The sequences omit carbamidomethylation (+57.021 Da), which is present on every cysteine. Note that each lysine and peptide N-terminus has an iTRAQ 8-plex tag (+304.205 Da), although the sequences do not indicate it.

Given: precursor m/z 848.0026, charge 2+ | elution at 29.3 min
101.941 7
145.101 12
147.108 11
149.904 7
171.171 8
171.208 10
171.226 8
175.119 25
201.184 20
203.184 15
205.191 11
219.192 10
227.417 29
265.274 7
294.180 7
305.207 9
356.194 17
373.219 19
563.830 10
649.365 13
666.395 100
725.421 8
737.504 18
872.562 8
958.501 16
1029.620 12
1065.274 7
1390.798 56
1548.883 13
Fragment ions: y6+ = 666.395, y1+ = 175.119, y3+ = 373.219, y3-NH3+ = 356.194, y8+ = 958.501, y6-NH3+ = 649.365, b3+ = 1029.620, internal-PPV = 294.180
Best candidate: KYEPPVPTR
Posterior probability: 98%
Molecular formula: C64[13C]14H127N19[15N]2O20
Mass error: -4.1 ppm
Protein: 26S proteasome regulatory subunit 4 (PSMC1, A0A452EY56)

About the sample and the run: The sample originates from Capra hircus. Experimental condition: strain: Anhui white goat; material: ovary; itraq mix: prepubertal and pubertal ovaries. Digestion was done with trypsin. The instrument in this experiment was Q Exactive HF.